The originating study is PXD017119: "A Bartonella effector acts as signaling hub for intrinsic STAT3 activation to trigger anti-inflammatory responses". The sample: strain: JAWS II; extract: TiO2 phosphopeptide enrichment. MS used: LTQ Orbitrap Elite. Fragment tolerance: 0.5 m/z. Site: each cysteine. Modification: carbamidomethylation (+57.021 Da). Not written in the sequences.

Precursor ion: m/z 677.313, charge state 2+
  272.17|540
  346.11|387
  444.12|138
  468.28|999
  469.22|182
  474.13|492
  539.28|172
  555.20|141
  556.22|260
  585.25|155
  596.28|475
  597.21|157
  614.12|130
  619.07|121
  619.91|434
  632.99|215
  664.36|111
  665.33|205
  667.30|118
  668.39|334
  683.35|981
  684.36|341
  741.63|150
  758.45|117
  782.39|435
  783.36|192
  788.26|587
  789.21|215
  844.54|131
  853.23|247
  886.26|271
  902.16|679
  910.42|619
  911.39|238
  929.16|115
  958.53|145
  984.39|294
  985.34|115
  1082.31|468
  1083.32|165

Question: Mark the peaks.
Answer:
| m/z | ion |
|---|---|
| 272.17 | y2 |
| 346.11 | b3-H3PO4 |
| 444.12 | b3 |
| 468.28 | y4 |
| 469.22 | y4 M+1 |
| 474.13 | b4-H3PO4 |
| 539.28 | y5 |
| 555.20 | b4-NH3 |
| 596.28 | y6 |
| 597.21 | y6 M+1 |
| 665.33 | y7-H2O |
| 668.39 | parent-H2O(2+) |
| 683.35 | y7 |
| 684.36 | y7 M+1 |
| 782.39 | y8 |
| 783.36 | y8 M+1 |
| 788.26 | b8-H3PO4 |
| 789.21 | b8-H3PO4 M+1 |
| 886.26 | b8 |
| 910.42 | y9 |
| 911.39 | y9 M+1 |
| 984.39 | b10-H3PO4 |
| 985.34 | b10-H3PO4 M+1 |
| 1082.31 | b10 |
| 1083.32 | b10 M+1 |

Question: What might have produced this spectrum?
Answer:
- S[+79.9663]FEQVSGAPVPR | 99%

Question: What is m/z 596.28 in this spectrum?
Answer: Identity of m/z 596.28: y6 - the last 6 residues (GAPVPR), charge 1+.

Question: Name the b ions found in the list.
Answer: b3, b8 and b10.